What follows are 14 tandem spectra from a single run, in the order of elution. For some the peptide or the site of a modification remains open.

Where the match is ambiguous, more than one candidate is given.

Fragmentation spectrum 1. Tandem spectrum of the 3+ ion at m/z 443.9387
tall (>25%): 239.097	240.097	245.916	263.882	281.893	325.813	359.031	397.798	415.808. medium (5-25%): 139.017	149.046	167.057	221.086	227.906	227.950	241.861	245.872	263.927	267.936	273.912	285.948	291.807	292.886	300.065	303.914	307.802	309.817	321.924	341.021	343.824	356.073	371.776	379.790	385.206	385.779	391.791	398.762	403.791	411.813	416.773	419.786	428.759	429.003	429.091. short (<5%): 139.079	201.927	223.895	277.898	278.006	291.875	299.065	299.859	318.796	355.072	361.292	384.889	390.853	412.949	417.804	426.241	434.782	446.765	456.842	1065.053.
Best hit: no peptide assigned

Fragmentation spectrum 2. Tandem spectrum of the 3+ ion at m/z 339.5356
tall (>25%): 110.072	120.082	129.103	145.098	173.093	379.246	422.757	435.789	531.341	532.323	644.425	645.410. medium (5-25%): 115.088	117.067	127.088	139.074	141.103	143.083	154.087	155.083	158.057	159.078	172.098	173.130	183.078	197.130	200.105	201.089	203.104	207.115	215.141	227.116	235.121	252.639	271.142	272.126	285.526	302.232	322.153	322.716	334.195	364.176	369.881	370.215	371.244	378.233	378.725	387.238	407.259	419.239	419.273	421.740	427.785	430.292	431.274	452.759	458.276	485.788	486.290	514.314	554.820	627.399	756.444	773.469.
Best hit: unknown

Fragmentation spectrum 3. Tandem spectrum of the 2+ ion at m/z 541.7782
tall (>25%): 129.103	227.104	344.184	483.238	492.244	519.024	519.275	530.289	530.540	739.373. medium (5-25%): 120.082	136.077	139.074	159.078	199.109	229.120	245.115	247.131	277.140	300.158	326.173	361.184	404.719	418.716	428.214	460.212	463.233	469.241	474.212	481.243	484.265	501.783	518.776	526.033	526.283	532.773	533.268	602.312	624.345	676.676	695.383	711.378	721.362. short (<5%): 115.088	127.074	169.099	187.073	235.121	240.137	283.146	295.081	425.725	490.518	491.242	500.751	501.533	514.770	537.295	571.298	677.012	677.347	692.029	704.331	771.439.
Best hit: DAMRKHPEV, high
Modifications: none
Chemical formula: C45H75N15O14S
Cleavages seen: 7 of 8
Species: Homo sapiens
Marked peaks: 247.131 (y2 +EV), 344.184 (y3 +P), 481.243 (y4 +H), 484.265 (y8++), 187.073 (b2 +DA), 474.212 (b4 +MR), 602.312 (b5 +K), 739.373 (b6 +H), 418.716 (b7++ +P), 483.238 (b8++ +E), 229.120 (y2-H2O), 326.173 (y3-H2O), 463.233 (y4-H2O), 721.362 (b6-H2O), 361.184 (b6-H2O++), 159.078 (a2), 711.378 (a6), 532.773 (precursor-H2O++), 533.268 (precursor-NH3++), 199.109 (internal PE-CO), 227.104 (internal PE), 235.121 (internal HP)

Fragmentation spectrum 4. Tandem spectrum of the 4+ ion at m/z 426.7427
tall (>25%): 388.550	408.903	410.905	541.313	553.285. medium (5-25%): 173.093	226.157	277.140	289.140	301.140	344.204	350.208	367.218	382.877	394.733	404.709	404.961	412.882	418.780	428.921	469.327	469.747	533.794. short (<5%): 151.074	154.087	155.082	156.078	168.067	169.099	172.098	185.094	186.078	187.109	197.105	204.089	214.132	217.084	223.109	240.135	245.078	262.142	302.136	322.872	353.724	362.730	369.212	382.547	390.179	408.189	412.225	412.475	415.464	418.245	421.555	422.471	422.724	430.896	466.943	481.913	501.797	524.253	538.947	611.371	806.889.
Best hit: GRVIDPKKAM[+15.9949]AMKKD, low; alternatively GRVIDPKKAMAM[+15.9949]KKD, very low
These differ only in where the modification sits.
Marked peaks (top candidate): 262.142 (y2 +KD), 469.747 (y8++), 533.794 (y9++ +K), 388.550 (y10+++ +P), 214.132 (b2 +GR), 541.313 (b5 +VID), 187.109 (y3-NH3++), 501.797 (y9-CH4SO++), 197.105 (b2-NH3)

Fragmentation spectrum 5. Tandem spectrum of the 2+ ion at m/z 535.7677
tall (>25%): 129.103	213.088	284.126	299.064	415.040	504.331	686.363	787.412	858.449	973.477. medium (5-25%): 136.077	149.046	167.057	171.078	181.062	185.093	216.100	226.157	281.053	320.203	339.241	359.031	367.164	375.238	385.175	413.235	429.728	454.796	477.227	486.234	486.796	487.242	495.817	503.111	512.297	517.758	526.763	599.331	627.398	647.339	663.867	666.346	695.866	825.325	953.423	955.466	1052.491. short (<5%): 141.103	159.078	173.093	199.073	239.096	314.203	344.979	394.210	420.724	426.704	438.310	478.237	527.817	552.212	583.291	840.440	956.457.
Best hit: PDATSSHRTV, high
Modifications: none
Chemical formula: C43H71N15O17
Cleavages seen: 9 of 9
Species: Homo sapiens
Marked peaks: 375.238 (y3 +RTV), 512.297 (y4 +H), 599.331 (y5 +S), 686.363 (y6 +S), 787.412 (y7 +T), 394.210 (y7++), 858.449 (y8 +A), 429.728 (y8++), 973.477 (y9 +D), 487.242 (y9++), 213.088 (b2 +PD), 284.126 (b3 +A), 385.175 (b4 +T), 426.704 (b8++), 477.227 (b9++ +T), 840.440 (y8-H2O), 420.724 (y8-H2O++), 955.466 (y9-H2O), 956.457 (y9-NH3), 478.237 (y9-H2O++), 367.164 (b4-H2O), 185.093 (a2), 526.763 (precursor-H2O++), 173.093 (internal AT)

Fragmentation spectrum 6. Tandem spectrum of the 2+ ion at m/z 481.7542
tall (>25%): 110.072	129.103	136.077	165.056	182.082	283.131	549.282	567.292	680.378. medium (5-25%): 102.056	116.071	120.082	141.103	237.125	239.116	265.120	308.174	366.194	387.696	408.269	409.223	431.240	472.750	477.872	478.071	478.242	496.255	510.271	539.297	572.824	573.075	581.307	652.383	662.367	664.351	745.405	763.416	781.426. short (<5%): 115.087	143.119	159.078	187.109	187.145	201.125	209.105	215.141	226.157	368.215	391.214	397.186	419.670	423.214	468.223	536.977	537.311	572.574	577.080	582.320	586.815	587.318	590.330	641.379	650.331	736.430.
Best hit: VAHTSALTY, fairly high
Modifications: none
Chemical formula: C43H67N11O14
Cleavages seen: 6 of 8
Species: Homo sapiens
Marked peaks: 182.082 (y1 +Y), 283.131 (y2 +T), 308.174 (b3 +VAH), 409.223 (b4 +T), 496.255 (b5 +S), 567.292 (b6 +A), 680.378 (b7 +L), 781.426 (b8 +T), 391.214 (b8++), 265.120 (y2-H2O), 387.696 (y7-H2O++), 423.214 (y8-H2O++), 478.242 (b5-H2O), 549.282 (b6-H2O), 662.367 (b7-H2O), 763.416 (b8-H2O), 143.119 (a2), 539.297 (a6), 652.383 (a7), 472.750 (precursor-H2O++), 159.078 (internal SA), 187.145 (internal LT-CO), 209.105 (internal AH), 215.141 (internal LT), 239.116 (internal HT), 397.186 (internal AHTS), 110.072 (immonium H), 136.077 (immonium Y)

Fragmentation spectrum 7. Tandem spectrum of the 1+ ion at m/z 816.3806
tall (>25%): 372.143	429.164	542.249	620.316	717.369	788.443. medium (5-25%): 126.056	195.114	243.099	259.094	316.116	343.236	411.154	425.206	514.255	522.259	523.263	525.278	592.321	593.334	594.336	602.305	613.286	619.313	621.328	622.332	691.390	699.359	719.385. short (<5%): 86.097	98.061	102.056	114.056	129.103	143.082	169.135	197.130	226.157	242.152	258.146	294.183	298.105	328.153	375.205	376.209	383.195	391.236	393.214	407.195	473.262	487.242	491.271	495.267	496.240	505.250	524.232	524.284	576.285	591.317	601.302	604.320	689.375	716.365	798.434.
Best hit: [+42.0106]-AEEGIAAGG, fairly high
Modifications: acetylation on the N-terminus
Chemical formula: C33H53N9O15
Cleavages seen: 6 of 8
Species: Homo sapiens
Marked peaks: 114.056 (b1 +[+42.0106]-A), 243.099 (b2 +E), 372.143 (b3 +E), 429.164 (b4 +G), 542.249 (b5 +I), 613.286 (b6 +A), 411.154 (b4-H2O), 514.255 (a5), 242.152 (internal GIA), 298.105 (internal EEG-H2O), 316.116 (internal EEG), 86.097 (immonium L/I), 102.056 (immonium E)

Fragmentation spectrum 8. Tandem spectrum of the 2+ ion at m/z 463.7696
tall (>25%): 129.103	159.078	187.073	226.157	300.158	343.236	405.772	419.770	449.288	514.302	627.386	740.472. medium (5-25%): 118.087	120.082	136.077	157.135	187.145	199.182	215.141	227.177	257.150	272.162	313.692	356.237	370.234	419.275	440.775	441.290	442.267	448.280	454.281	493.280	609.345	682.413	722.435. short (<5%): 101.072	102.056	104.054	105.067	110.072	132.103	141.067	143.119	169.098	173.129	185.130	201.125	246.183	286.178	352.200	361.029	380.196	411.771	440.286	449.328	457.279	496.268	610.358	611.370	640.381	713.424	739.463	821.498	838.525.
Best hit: DAILGNPKV, fairly high
Modifications: none
Chemical formula: C41H71N11O13
Cleavages seen: 7 of 8
Species: Bos taurus
Marked peaks: 118.087 (y1 +V), 246.183 (y2 +K), 343.236 (y3 +P), 457.279 (y4 +N), 514.302 (y5 +G), 627.386 (y6 +L), 740.472 (y7 +I), 187.073 (b2 +DA), 300.158 (b3 +I), 610.358 (y6-NH3), 159.078 (a2), 272.162 (a3), 157.135 (internal AI-CO), 185.130 (internal AI), 199.182 (internal IL-CO), 226.157 (internal PK), 227.177 (internal IL)

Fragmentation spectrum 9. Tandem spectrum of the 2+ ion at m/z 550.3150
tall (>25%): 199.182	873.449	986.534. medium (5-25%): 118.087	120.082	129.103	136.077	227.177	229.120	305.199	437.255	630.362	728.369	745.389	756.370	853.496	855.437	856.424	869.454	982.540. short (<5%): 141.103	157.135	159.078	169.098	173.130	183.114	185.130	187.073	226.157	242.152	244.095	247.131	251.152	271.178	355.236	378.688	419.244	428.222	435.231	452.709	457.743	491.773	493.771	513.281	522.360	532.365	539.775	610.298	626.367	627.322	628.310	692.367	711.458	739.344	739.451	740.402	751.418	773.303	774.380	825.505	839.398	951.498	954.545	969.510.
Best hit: LLQRDLNEV, medium; alternatively LLQDRLNEV, very low
The order of two neighbouring residues is in doubt.
Marked peaks (top candidate): 118.087 (y1 +V), 247.131 (y2 +E), 745.389 (y6), 873.449 (y7 +Q), 986.534 (y8 +L), 493.771 (y8++), 227.177 (b2 +LL), 355.236 (b3 +Q), 626.367 (b5 +RD), 739.451 (b6 +L), 853.496 (b7 +N), 982.540 (b8 +E), 491.773 (b8++), 229.120 (y2-H2O), 728.369 (y6-NH3), 855.437 (y7-H2O), 856.424 (y7-NH3), 428.222 (y7-H2O++), 969.510 (y8-NH3), 199.182 (a2), 711.458 (a6), 825.505 (a7), 954.545 (a8), 242.152 (internal LQ), 244.095 (internal NE), 513.281 (internal LQRD)

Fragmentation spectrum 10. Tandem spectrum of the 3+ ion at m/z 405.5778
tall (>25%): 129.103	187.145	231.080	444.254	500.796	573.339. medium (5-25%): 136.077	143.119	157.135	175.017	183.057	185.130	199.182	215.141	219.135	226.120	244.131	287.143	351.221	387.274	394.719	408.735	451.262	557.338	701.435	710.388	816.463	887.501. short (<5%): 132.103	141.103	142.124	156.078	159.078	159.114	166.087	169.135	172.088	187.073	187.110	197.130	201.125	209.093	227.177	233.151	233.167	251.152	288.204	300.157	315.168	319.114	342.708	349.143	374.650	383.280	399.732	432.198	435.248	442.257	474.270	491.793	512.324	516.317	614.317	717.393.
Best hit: TLLADKGEIRV, high
Modifications: none
Chemical formula: C53H95N15O17
Cleavages seen: 8 of 10
Marked peaks: 387.274 (y3 +IRV), 516.317 (y4 +E), 573.339 (y5 +G), 701.435 (y6 +K), 351.221 (y6++), 816.463 (y7 +D), 408.735 (y7++), 887.501 (y8 +A), 444.254 (y8++), 500.796 (y9++ +L), 557.338 (y10++ +L), 215.141 (b2 +TL), 342.708 (y6-NH3++), 399.732 (y7-H2O++), 435.248 (y8-H2O++), 491.793 (y9-H2O++), 197.130 (b2-H2O), 187.145 (a2), 157.135 (internal LA-CO), 159.078 (internal AD-CO), 185.130 (internal LA), 187.073 (internal AD), 199.182 (internal LL-CO), 227.177 (internal LL), 244.131 (internal DK), 300.157 (internal LAD), 315.168 (internal ADK)

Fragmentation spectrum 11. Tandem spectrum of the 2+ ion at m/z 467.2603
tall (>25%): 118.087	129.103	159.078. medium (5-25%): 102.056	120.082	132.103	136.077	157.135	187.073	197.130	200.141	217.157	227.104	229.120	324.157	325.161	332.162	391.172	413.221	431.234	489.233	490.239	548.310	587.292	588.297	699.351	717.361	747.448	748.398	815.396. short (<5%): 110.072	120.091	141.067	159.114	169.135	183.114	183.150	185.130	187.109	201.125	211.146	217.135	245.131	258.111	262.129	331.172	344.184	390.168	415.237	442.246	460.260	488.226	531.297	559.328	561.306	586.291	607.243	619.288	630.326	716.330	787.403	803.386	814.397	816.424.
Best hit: DAAKPFSVV, fairly high
Modifications: none
Chemical formula: C43H68N10O13
Cleavages seen: 6 of 8
Species: Homo sapiens
Marked peaks: 118.087 (y1 +V), 217.157 (y2 +V), 548.310 (y5 +PFS), 747.448 (y7 +AK), 187.073 (b2 +DA), 258.111 (b3 +A), 630.326 (b6 +KPF), 717.361 (b7 +S), 816.424 (b8 +V), 699.351 (b7-H2O), 159.078 (a2), 159.114 (internal SV-CO), 187.109 (internal SV), 200.141 (internal AK), 217.135 (internal PF-CO), 245.131 (internal PF), 332.162 (internal PFS), 431.234 (internal PFSV), 460.260 (internal KPFS), 120.082 (immonium F)

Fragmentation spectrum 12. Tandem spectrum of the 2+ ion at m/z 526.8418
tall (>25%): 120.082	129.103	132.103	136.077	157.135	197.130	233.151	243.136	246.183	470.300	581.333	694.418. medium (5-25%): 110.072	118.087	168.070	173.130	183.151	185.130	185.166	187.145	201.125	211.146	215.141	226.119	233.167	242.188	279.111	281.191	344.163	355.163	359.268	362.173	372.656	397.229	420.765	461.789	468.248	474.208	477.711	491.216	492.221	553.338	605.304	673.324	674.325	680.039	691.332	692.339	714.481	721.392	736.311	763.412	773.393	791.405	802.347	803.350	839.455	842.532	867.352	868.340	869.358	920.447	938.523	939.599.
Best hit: LPQEIIIKV, high
Modifications: none
Chemical formula: C50H89N11O13
Cleavages seen: 8 of 8
Species: Homo sapiens
Marked peaks: 118.087 (y1 +V), 246.183 (y2 +K), 359.268 (y3 +I), 714.481 (y6 +EII), 842.532 (y7 +Q), 939.599 (y8 +P), 470.300 (y8++), 211.146 (b2 +LP), 468.248 (b4 +QE), 581.333 (b5 +I), 694.418 (b6 +I), 461.789 (y8-NH3++), 183.151 (a2), 553.338 (a5), 355.163 (internal PQE)

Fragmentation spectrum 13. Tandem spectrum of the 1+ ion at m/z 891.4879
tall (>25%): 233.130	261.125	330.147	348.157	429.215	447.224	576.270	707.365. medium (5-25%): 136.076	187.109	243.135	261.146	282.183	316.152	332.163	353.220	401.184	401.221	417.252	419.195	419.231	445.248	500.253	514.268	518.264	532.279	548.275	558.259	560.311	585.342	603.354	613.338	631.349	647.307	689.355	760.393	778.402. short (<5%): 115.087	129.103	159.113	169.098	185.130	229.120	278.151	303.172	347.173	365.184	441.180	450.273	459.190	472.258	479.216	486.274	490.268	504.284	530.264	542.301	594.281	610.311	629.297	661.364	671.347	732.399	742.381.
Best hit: IAPYSVEI, fairly high
Modifications: none
Chemical formula: C42H66N8O13
Cleavages seen: 7 of 7
Species: Homo sapiens
Marked peaks: 261.146 (y2 +EI), 610.311 (y5 +YSV), 707.365 (y6 +P), 778.402 (y7 +A), 185.130 (b2 +IA), 282.183 (b3 +P), 445.248 (b4 +Y), 532.279 (b5 +S), 631.349 (b6 +V), 760.393 (b7 +E), 243.135 (y2-H2O), 689.355 (y6-H2O), 514.268 (b5-H2O), 613.338 (b6-H2O), 742.381 (b7-H2O), 417.252 (a4), 504.284 (a5), 603.354 (a6), 732.399 (a7), 316.152 (internal SVE), 330.147 (internal PYS-H2O), 332.163 (internal APY), 348.157 (internal PYS), 419.195 (internal APYS), 447.224 (internal PYSV), 479.216 (internal YSVE), 576.270 (internal PYSVE), 136.076 (immonium Y)

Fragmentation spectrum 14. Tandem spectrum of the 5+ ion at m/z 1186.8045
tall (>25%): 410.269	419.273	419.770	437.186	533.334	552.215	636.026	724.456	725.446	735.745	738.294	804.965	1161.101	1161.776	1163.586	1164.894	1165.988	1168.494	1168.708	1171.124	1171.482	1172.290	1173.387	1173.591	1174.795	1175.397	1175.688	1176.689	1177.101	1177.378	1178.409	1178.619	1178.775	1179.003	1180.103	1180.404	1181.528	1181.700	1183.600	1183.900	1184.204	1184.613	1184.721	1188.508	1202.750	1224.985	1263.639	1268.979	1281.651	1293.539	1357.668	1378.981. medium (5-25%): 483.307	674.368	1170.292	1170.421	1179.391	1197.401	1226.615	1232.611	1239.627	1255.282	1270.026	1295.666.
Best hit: not identified

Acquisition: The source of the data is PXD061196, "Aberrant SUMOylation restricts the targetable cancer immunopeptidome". Organism(s): Homo sapiens. Conditions of this sample: strain: Karpas-1106P; material: cells (cell line); health: primary mediastinal large B-cell lymphoma; extract: HLA class-I bound peptides (W6/32 immunopurification). Sample preparation did not include digestion with a protease. The peptide ions were fragmented by HCD; the mass spectrometer was Q Exactive.